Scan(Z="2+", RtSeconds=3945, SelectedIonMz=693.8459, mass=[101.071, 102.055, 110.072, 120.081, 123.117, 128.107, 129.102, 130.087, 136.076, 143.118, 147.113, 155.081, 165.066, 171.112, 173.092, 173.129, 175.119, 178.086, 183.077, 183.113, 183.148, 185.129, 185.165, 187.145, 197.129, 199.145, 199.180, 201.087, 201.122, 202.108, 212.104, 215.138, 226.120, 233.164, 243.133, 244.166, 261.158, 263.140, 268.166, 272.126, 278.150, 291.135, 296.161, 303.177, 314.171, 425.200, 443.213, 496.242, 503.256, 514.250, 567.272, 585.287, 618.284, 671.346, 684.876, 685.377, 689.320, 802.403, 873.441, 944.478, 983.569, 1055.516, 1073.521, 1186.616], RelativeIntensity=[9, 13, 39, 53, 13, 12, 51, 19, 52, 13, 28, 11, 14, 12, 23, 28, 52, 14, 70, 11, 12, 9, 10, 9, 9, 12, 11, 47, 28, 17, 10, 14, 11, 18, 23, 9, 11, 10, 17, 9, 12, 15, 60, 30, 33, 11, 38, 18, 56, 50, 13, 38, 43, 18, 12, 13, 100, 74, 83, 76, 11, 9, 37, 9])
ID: [Acetyl]-ASLEAAIADAEQR (85%)
Elemental formula: C57H95N17O23; Backbone bonds with an ion: 10 of 12; Source protein: Keratin, type II cytoskeletal 8 (Krt8, P11679); Location: 335-347; Organism: Mus musculus; Precursor neutral mass: 1385.677 Da; Order not shown by the fragments: A1-S2, A10-E11
What each peak is: y1 175.119 | y2 303.177 | y4 503.256 | y5 618.284 | y6 689.320 | y7 802.403 | y8 873.441 | y9 944.478 | y10 1073.521 | b2 201.087 | b3 314.171 | b4 443.213 | b5 514.250 | b6 585.287 | y10-H2O 1055.516 | b2-H2O 183.077 | b3-H2O 296.161 | b4-H2O 425.200 | b5-H2O 496.242 | b6-H2O 567.272 | a2 173.092 | int SL-CO 173.129 | int SL-H2O 183.113 | int AI 185.129 | int SL 201.122 | int LE-CO 215.138 | int LE 243.133 | int EAA 272.126 | imm(Q) 101.071 | imm(E) 102.055

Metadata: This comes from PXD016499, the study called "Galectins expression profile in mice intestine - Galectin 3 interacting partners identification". Species of origin: Mus musculus. Conditions of this sample: strain: C57BL/6; material: jejunum enterocytes. Protease: trypsin. Ions fragmented via HCD.